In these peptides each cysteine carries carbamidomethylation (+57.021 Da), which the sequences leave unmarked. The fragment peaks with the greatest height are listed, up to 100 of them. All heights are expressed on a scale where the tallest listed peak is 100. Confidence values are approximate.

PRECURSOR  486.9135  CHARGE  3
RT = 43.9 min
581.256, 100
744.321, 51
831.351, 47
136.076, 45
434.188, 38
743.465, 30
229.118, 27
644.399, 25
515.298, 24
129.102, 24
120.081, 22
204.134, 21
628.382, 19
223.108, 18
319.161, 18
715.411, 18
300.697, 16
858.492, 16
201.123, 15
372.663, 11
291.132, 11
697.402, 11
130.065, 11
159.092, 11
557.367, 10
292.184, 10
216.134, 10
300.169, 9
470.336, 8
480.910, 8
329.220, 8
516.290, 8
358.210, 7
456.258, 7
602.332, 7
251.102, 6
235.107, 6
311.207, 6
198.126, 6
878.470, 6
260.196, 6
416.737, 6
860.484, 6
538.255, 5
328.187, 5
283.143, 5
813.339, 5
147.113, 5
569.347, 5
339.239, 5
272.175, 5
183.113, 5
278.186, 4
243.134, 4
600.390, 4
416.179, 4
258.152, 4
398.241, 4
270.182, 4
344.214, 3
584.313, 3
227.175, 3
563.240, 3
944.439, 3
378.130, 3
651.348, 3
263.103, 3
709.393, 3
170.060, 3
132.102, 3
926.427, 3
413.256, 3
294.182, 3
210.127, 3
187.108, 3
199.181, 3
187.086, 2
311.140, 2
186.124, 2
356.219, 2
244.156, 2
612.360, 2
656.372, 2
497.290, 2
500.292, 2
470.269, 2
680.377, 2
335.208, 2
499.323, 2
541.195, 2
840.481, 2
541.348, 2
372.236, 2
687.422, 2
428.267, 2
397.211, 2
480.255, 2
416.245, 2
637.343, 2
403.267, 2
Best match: SKLWLSYFDDGK
Conf.: 99%
Mods: none; Calculated monoisotopic mass: 1457.7191 Da; Error: -0.3 ppm; Share of listed intensity explained: 69%; Bond coverage: 10 of 11
Peaks accounted for: y1 +K = 147.113, y2 +G = 204.134, y3 +D = 319.161, y4 +D = 434.188, y5 +F = 581.256, y5++ = 291.132, y6 +Y = 744.321, y6++ = 372.663, y7 +S = 831.351, y7++ = 416.179, y8 +L = 944.439, b2 +SK = 216.134, b3 +L = 329.220, b4 +W = 515.298, b4++ = 258.152, b5 +L = 628.382, b6 +S = 715.411, b6++ = 358.210, b7 +Y = 878.470, y1-H2O = 129.102, y2-H2O = 186.124, y2-NH3 = 187.108, y5-H2O = 563.240, y7-H2O = 813.339, y8-H2O = 926.427, b2-H2O = 198.126, b3-H2O = 311.207, b4-H2O = 497.290, b6-H2O = 697.402, a5 = 600.390, a6 = 687.422, precursor-H2O+++ = 480.910, LS-H2O internal = 183.113, LS internal = 201.123, SY-CO internal = 223.108, FD-CO internal = 235.107, SY internal = 251.102, FD internal = 263.103, LW-CO internal = 272.175, YF-CO internal = 283.143, LW internal = 300.169, YF internal = 311.140, FDD internal = 378.130, LWL internal = 413.256, KLW internal = 428.267, YFDD internal = 541.195, KLWL internal = 541.348, Imm-F = 120.081, Imm-Y = 136.076, Imm-W = 159.092

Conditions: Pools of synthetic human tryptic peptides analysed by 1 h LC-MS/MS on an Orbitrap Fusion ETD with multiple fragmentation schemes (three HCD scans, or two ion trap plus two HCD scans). The peptide ions were fragmented by HCD. Source: synthetic peptides.